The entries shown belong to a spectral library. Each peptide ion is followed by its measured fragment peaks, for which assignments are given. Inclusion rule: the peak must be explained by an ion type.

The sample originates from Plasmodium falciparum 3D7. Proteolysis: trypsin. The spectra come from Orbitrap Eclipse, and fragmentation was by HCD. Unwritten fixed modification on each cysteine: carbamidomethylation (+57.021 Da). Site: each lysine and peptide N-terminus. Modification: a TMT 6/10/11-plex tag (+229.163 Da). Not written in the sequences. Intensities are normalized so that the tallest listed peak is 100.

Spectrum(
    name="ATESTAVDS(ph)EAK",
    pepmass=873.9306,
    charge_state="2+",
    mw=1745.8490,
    mz_array=[230.170, 273.212, 301.207, 374.260, 376.276, 402.255, 447.313, 503.302, 531.297, 558.345, 576.355, 590.334, 600.318, 618.329, 645.376, 691.382, 701.365, 719.376, 760.403, 762.418, 772.403, 790.414, 824.943, 859.471, 889.481, 930.507, 1004.508, 1031.552, 1073.528, 1118.586, 1202.565, 1247.625, 1348.676],
    intensity_array=[100, 13, 16, 5, 25, 8, 13, 9, 15, 2, 4, 4, 3, 11, 9, 7, 5, 14, 12, 4, 5, 14, 17, 6, 8, 5, 9, 3, 3, 3, 3, 2, 4],
    ion=["whole tag", "a1", "b1", "a2", "y1", "b2", "y2", "a3", "b3", "y3-H2O", "y3", "a4", "b4-H2O", "b4", "y4-H3PO4", "a5", "b5-H2O", "b5", "y5-H3PO4", "a6", "b6-H2O", "b6", "prec-H3PO4++", "y6-H3PO4", "b7", "y7-H3PO4", "b8", "y8-H3PO4", "b9-H3PO4", "y9-H3PO4", "b10-H3PO4", "y10-H3PO4", "y11-H3PO4"]
)
Confidence: firm, 99%

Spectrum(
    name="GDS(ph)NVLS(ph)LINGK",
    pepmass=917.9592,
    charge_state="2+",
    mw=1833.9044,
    mz_array=[230.170, 287.192, 376.276, 402.219, 433.297, 471.240, 530.312, 547.340, 585.283, 660.424, 684.351, 754.334, 773.508, 782.329, 797.433, 842.530, 955.615],
    intensity_array=[100, 5, 37, 25, 13, 11, 4, 20, 14, 8, 9, 6, 9, 5, 4, 10, 15],
    ion=["whole tag", "b1", "y1", "b2", "y2", "b3-H3PO4", "y3-NH3", "y3", "b4-H3PO4", "y4", "b5-H3PO4", "a5", "y5", "b5", "b6-H3PO4", "y6-H3PO4", "y7-H3PO4"]
)
Confidence: firm, 99%